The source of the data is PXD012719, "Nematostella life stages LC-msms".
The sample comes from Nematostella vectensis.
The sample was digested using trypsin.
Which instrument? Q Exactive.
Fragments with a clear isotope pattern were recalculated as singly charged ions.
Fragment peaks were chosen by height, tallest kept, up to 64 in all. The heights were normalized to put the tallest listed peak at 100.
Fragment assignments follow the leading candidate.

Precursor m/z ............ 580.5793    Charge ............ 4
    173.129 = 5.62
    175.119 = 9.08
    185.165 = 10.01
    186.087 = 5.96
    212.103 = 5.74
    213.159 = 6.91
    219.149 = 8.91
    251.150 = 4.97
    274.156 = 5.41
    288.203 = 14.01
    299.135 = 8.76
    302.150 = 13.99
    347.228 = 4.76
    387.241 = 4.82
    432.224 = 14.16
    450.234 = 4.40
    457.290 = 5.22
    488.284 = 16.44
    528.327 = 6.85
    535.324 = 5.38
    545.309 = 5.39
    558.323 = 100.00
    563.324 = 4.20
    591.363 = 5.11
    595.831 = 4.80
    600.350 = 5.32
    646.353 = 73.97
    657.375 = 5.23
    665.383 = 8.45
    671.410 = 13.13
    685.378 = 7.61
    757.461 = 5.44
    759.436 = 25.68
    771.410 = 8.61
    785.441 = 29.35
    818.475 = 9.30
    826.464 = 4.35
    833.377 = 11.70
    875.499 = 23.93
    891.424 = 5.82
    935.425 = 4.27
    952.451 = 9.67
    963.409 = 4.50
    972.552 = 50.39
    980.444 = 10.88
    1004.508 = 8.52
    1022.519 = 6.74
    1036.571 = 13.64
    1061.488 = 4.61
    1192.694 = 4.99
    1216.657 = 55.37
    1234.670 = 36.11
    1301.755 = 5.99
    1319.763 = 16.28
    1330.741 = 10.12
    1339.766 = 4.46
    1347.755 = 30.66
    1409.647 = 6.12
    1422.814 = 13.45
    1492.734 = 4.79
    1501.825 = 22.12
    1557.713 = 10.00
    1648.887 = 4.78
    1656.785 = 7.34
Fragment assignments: 347.228 -> y3 +SLK, 558.323 -> y5 +PN, 671.410 -> y6 +L, 818.475 -> y7 +F, 875.499 -> y8 +G, 972.552 -> y9 +P, 213.159 -> b2 +VI, 591.363 -> b5 +LHQ, 785.441 -> b6 +H(+57.02), 1036.571 -> b9 +PPG, 1234.670 -> b11 +PT, 1347.755 -> b12 +I, 1501.825 -> b14 +PG, 1648.887 -> b15 +F, 1216.657 -> b11-H2O, 185.165 -> a2, 1319.763 -> a12, 212.103 -> int. PN, 251.150 -> int. LH, 299.135 -> int. PNS, 302.150 -> int. PGF, 450.234 -> int. PPGPT
Likeliest peptide: VILHQH(+57.02)PPGPTIPGFLPNSLK (prob. 65%); alternatively VILH(+57.02)QHPPGPTIPGFLPNSLK (prob. 5%)
Positional isomers that this scan does not fully resolve.
Measured neutral mass: 2318.288 Da